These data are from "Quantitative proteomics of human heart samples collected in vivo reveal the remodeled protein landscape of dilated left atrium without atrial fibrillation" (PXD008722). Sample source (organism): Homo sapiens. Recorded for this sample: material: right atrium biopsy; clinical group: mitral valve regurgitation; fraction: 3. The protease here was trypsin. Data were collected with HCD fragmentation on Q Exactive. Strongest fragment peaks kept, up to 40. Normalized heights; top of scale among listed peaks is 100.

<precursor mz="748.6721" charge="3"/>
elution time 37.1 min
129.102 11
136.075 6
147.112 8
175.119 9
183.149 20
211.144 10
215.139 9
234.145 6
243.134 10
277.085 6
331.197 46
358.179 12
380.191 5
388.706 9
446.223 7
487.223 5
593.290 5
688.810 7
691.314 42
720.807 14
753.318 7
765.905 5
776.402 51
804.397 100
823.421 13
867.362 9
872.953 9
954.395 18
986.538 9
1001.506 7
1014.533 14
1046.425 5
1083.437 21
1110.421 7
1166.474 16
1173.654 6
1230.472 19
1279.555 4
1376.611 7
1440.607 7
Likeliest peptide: YREANGLPIM[Oxidation]ESNC[Carbamidomethyl]FDPSK [confident, 99%]
Elemental formula: C95H146N26O33S2
Calculated mass: 2242.9987 Da
Error: -1.9 ppm
Intensity explained: 84%
Bonds covered: 12 of 18
Measured neutral mass: 2242.994 Da
Stretches of unproven order: Y1-G6, P8-I9
Assignments:
129.102 11 <y1-H2O+>
136.075 6 <Y immonium>
147.112 8 <y1+>
175.119 9 <?>
183.149 20 <int(LP-CO)>
211.144 10 <int(LP)>
215.139 9 <?>
234.145 6 <y2+>
243.134 10 <?>
277.085 6 <int(M[Oxidation]E)>
331.197 46 <y3+>
358.179 12 <int(PIM[Oxidation])>
380.191 5 <?>
388.706 9 <?>
446.223 7 <y4+>
487.223 5 <int(PIM[Oxidation]E)>
593.290 5 <y5+>
688.810 7 <y12-CH4SO++>
691.314 42 <b6+>
720.807 14 <y12++>
753.318 7 <y6+>
765.905 5 <?>
776.402 51 <a7+>
804.397 100 <b7+>
823.421 13 <?>
867.362 9 <y7+>
872.953 9 <?>
954.395 18 <y8+>
986.538 9 <a9+>
1001.506 7 <?>
1014.533 14 <b9+>
1046.425 5 <?>
1083.437 21 <y9+>
1110.421 7 <?>
1166.474 16 <y10-CH4SO+>
1173.654 6 <?>
1230.472 19 <y10+>
1279.555 4 <y11-CH4SO+>
1376.611 7 <y12-CH4SO+>
1440.607 7 <y12+>